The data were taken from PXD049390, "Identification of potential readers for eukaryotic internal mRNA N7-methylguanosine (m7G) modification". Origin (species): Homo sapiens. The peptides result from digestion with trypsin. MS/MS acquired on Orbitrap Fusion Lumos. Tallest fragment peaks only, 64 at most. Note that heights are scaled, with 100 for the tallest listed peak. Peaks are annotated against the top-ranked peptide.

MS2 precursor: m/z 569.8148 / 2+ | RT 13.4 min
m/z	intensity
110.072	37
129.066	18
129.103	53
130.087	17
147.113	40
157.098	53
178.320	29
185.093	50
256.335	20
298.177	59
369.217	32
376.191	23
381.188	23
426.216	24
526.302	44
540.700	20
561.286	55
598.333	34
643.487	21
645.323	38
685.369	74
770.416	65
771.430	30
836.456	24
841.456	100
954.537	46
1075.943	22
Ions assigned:
- a(2), 157.10
- b(2), 185.09
- b(3), 298.18
- b(4), 369.22
- y(8), 770.42
- y(9), 841.46
- y(10), 954.54
Proposed sequence: [+42.0106]-AALAPVGSPASR (high)
Modifications: acetylation on the N-terminus
Backbone bonds with an ion: 3 of 11
Neutral mass: 1137.615 Da
Residues whose order the peaks leave open: A1-A2, P5-R12